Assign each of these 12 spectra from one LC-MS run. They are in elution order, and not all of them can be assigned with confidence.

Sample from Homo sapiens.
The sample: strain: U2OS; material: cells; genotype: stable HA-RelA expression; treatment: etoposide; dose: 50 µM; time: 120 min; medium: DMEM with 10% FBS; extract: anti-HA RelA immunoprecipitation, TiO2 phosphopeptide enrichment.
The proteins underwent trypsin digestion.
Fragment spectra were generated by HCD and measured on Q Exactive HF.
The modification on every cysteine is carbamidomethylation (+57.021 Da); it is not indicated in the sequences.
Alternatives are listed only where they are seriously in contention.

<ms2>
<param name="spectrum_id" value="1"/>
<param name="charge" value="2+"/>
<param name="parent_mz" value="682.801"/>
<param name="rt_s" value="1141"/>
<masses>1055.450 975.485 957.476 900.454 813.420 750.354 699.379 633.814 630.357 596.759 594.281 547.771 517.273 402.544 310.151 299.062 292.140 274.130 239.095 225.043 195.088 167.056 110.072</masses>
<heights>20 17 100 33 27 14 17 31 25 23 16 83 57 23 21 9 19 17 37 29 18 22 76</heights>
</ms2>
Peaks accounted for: 517.273 = y5; 630.357 = y6 +L; 1055.450 = y10; 596.759 = y11++ +H; 310.151 = b3 +ATH; 699.379 = y7-H3PO4; 813.420 = y8-H3PO4; 900.454 = y9-H3PO4; 957.476 = y10-H3PO4; 547.771 = y11-H3PO4++; 292.140 = b3-H2O; 750.354 = b8-H3PO4; 633.814 = parent-H3PO4++; 195.088 = internal HG; 110.072 = H immonium
Peptide matches:
#1 ATHGSNS[Phospho]LPSSAR: 98%

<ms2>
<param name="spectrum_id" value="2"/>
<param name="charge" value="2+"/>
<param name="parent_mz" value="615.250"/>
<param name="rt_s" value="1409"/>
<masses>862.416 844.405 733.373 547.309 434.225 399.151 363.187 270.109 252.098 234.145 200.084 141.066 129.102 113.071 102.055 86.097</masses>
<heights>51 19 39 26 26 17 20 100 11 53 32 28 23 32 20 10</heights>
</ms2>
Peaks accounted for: 234.145 = y2 +SK; 363.187 = y3 +E; 434.225 = y4 +A; 547.309 = y5 +L; 733.373 = y7 +GE; 862.416 = y8 +E; 129.102 = y1-H2O; 844.405 = y8-H2O; 141.066 = b2-H3PO4; 270.109 = b3-H3PO4; 399.151 = b4-H3PO4; 86.097 = L/I immonium; 102.055 = E immonium
Peptide matches:
#1 S[Phospho]AEEGELAESK: 99%

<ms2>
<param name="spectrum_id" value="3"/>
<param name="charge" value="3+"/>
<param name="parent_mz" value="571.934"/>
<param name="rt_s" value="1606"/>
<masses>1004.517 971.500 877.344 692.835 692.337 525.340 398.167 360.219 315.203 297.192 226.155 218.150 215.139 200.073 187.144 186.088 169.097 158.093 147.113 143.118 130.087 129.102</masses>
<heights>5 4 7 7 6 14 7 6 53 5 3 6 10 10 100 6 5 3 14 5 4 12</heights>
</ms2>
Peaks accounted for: 147.113 = y1 +K; 218.150 = y2 +A; 315.203 = y3 +P; 525.340 = y5 +PL; 692.337 = y6 +S[Phospho]; 1004.517 = y9 +PKS; 215.139 = b2 +TL; 129.102 = y1-H2O; 130.087 = y1-NH3; 297.192 = y3-H2O; 187.144 = a2; 158.093 = internal NA-CO; 169.097 = internal PA; 186.088 = internal NA; 226.155 = internal PK
Peptide matches:
#1 TLNAET[Phospho]PKSS[Phospho]PLPAK: 75%
#2 TLNAETPKS[Phospho]S[Phospho]PLPAK: 10%
#3 TLNAET[Phospho]PKS[Phospho]SPLPAK: 5%
#4 T[Phospho]LNAETPKSS[Phospho]PLPAK: 5%
Positional isomers that this scan does not fully resolve.

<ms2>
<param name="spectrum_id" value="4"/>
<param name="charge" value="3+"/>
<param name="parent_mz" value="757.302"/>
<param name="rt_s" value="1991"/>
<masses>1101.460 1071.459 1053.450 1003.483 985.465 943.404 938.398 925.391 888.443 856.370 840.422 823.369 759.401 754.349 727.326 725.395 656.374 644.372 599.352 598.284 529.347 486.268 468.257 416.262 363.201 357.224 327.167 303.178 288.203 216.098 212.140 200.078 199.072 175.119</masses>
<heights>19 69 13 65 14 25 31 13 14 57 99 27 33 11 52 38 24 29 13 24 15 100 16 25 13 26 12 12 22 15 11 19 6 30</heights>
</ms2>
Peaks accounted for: 175.119 = y1 +R; 288.203 = y2 +L; 754.349 = y6; 598.284 = b6; 727.326 = b7 +E; 856.370 = b8 +E; 943.404 = b9 +S; 1071.459 = b10 +Q; 357.224 = y3-H3PO4; 486.268 = y4-H3PO4; 599.352 = y5-H3PO4; 656.374 = y6-H3PO4; 823.369 = y7-H3PO4; 938.398 = y8-H3PO4; 1101.460 = y9-H3PO4; 925.391 = b9-H2O; 1053.450 = b10-H2O; 216.098 = internal SQ
Peptide matches:
#1 KGPDEAEESQYDS[Phospho]GIES[Phospho]LR: 99%

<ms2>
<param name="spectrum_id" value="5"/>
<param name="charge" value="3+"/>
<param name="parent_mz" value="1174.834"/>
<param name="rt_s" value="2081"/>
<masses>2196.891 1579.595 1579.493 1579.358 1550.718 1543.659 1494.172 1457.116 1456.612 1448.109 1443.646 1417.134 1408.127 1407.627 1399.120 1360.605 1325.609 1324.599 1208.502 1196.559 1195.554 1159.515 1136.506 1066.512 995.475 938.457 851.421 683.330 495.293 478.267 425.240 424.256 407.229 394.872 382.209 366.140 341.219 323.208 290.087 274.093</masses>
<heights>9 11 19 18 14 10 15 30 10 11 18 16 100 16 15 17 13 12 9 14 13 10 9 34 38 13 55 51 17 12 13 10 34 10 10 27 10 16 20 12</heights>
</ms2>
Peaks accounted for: 683.330 = y6; 851.421 = y8 +PA; 938.457 = y9 +S; 995.475 = y10 +G; 1066.512 = y11 +A; 1195.554 = y12 +E; 1324.599 = y13 +E; 341.219 = b3 +QVL; 1208.502 = y22-NH3++; 1456.612 = y28-H3PO4++; 323.208 = b3-H2O; 424.256 = b4-H2O; 425.240 = b4-NH3; 495.293 = b5-H2O; 1196.559 = y12 isotope; 1325.609 = y13 isotope; 1457.116 = y28-H3PO4++ isotope
Peptide matches:
#1 QVLTAPGS[Phospho]AGQPRSEDEDS[Phospho]LEEAGSPAPGPCPR: 35%
#2 QVLTAPGS[Phospho]AGQPRS[Phospho]EDEDSLEEAGSPAPGPCPR: 35%
#3 QVLTAPGSAGQPRS[Phospho]EDEDS[Phospho]LEEAGSPAPGPCPR: 20%
Positional isomers that this scan does not fully resolve.

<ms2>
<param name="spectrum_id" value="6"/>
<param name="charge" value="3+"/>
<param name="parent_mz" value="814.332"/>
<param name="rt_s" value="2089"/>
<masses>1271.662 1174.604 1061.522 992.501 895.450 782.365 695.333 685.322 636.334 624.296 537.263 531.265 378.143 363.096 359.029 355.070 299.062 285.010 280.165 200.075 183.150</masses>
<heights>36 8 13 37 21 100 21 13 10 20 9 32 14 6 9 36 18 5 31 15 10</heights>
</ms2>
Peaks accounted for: 537.263 = y5; 624.296 = y6 +S; 695.333 = y7 +A; 782.365 = y8 +S; 895.450 = y9 +I; 992.501 = y10 +P; 685.322 = y13++ +PLS[Phospho]; 363.096 = b3 +CSD; 1061.522 = y11-H3PO4; 531.265 = y11-H3PO4++; 1174.604 = y12-H3PO4; 1271.662 = y13-H3PO4; 636.334 = y13-H3PO4++; 378.143 = internal PLS[Phospho]
Peptide matches:
#1 CSDNSSYEEPLS[Phospho]PISASSSTSR: 90%

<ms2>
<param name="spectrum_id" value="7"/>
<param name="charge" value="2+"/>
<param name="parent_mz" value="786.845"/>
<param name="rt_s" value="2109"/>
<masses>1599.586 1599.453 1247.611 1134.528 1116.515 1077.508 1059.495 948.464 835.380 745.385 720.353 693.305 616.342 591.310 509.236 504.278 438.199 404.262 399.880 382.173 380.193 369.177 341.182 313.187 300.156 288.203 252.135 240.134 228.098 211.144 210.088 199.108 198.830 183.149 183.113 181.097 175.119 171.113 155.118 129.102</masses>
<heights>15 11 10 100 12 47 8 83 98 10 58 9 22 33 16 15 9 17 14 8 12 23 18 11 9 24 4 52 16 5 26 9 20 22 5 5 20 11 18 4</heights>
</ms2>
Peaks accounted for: 175.119 = y1 +R; 288.203 = y2 +L; 504.278 = y4 +SE; 591.310 = y5 +S; 720.353 = y6 +E; 835.380 = y7 +D; 948.464 = y8 +I; 1077.508 = y9 +E; 1134.528 = y10 +G; 1247.611 = y11 +L; 1059.495 = y9-H2O; 1116.515 = y10-H2O; 228.098 = b3-H3PO4; 341.182 = b4-H3PO4; 171.113 = internal LG; 300.156 = internal LGE
Peptide matches:
#1 AS[Phospho]SLGEIDESSELR: 65%
#2 ASS[Phospho]LGEIDESSELR: 35%
Positional isomers that this scan does not fully resolve.

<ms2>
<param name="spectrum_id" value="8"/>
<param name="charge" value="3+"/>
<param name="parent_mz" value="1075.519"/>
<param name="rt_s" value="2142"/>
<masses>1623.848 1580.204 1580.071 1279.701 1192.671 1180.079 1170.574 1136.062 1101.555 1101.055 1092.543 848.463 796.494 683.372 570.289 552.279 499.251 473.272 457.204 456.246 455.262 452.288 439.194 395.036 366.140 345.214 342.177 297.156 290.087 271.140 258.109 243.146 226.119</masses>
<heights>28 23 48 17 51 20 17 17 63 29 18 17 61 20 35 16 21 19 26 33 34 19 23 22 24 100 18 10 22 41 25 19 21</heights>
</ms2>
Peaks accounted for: 345.214 = y3 +PTK; 473.272 = y4 +Q; 796.494 = y7 +PLL; 1192.671 = y12; 1279.701 = y13 +S; 1101.055 = y22++; 271.140 = b4; 342.177 = b5 +A; 457.204 = b6 +D; 570.289 = b7 +L; 683.372 = b8 +L; 455.262 = y4-H2O; 456.246 = y4-NH3; 1092.543 = y22-NH3++; 439.194 = b6-H2O; 552.279 = b7-H2O; 243.146 = a4; 226.119 = internal QP; 258.109 = internal AAD; 452.288 = internal QPLL; 1101.555 = y22++ isotope
Peptide matches:
#1 GAAAADLLSSS[Phospho]PESQHGGTQSPGGGQPLLQPTK: 60%
#2 GAAAADLLSS[Phospho]SPESQHGGTQSPGGGQPLLQPTK: 15%
#3 GAAAADLLS[Phospho]SSPESQHGGTQSPGGGQPLLQPTK: 5%
Positional isomers that this scan does not fully resolve.

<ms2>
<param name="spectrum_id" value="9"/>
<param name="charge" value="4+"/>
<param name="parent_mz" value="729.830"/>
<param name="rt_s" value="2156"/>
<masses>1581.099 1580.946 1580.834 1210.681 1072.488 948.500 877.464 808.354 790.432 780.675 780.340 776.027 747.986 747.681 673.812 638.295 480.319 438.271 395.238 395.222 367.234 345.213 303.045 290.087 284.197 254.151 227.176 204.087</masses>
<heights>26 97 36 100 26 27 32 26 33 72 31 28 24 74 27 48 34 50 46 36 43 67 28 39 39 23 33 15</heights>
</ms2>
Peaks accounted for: 345.213 = y3 +PTK; 790.432 = y7; 877.464 = y8 +S; 948.500 = y9 +A; 747.986 = y21+++; 780.340 = y22+++ +P; 227.176 = b2 +LL; 284.197 = b3 +G; 1072.488 = y21-H3PO4++; 480.319 = b5-H3PO4; 780.675 = y22+++ isotope
Peptide matches:
#1 LLGLT[Phospho]PPEGGAGDRS[Phospho]EEEASSTEKPTK: 90%

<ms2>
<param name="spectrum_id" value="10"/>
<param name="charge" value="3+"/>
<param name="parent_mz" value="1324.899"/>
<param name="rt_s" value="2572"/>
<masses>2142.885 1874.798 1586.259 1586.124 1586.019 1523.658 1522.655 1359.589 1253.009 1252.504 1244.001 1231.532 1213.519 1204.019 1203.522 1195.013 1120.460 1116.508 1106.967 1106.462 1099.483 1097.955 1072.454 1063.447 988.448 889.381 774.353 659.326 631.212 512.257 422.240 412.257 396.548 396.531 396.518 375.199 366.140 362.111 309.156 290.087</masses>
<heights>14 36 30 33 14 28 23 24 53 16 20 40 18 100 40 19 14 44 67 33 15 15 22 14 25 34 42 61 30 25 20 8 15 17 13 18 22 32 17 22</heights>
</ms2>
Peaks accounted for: 375.199 = y3 +EAR; 512.257 = y4 +H; 659.326 = y5 +F; 774.353 = y6 +D; 889.381 = y7 +D; 988.448 = y8 +V; 1116.508 = y9 +Q; 1231.532 = y10 +D; 1359.589 = y11 +Q; 1522.655 = y12 +Y; 2142.885 = y18; 1252.504 = y21++ +PPS[Phospho]; 1099.483 = y9-NH3; 1213.519 = y10-H2O; 1063.447 = y18-NH3++; 1106.462 = y19-H3PO4++; 1203.522 = y21-H3PO4++; 1244.001 = y21-NH3++; 309.156 = b4-H2O; 422.240 = b5-H2O; 362.111 = internal PPS[Phospho]; 631.212 = internal PPS[Phospho]PGD; 1106.967 = y19-H3PO4++ isotope; 1204.019 = y21-H3PO4++ isotope; 1523.658 = y12 isotope
Peptide matches:
#1 AGPTLTDENGDDLGLPPS[Phospho]PGDTSYYQDQVDDFHEAR: 80%

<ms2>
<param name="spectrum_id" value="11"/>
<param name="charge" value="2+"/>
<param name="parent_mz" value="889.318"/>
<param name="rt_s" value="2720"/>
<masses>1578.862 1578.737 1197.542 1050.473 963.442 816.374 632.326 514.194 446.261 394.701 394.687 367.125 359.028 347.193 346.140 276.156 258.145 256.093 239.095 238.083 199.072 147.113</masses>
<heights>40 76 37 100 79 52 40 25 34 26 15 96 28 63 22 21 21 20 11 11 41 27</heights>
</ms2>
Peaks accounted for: 147.113 = y1 +K; 276.156 = y2 +E; 347.193 = y3 +A; 446.261 = y4 +V; 632.326 = y6 +GE; 258.145 = y2-H2O; 816.374 = y8-H3PO4; 963.442 = y9-H3PO4; 1050.473 = y10-H3PO4; 1197.542 = y11-H3PO4; 256.093 = b3-H3PO4
Peptide matches:
#1 EGS[Phospho]EFSFS[Phospho]DGEVAEK: 99%

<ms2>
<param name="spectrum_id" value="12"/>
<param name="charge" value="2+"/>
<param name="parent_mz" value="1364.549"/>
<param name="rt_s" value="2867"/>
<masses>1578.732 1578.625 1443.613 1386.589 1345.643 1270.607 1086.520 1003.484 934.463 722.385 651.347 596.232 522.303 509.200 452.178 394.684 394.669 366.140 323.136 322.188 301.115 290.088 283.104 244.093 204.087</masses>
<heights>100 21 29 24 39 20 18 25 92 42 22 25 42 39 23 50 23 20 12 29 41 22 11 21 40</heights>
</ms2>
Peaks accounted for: 322.188 = y2 +FR; 522.303 = y4 +SL; 651.347 = y5 +E; 722.385 = y6 +A; 934.463 = y8 +PD; 1386.589 = y12; 1443.613 = y13 +G; 323.136 = b3 +[Gln->pyro-Glu]-QPN; 452.178 = b4 +E; 509.200 = b5 +G; 596.232 = b6 +S; 1003.484 = y9-H3PO4; 1345.643 = y13-H3PO4; 244.093 = internal NE; 283.104 = internal NEG-H2O; 301.115 = internal NEG
Peptide matches:
#1 [Gln->pyro-Glu]-QPNEGSSSQEEEGPSTS[Phospho]PDAESLFR: 98%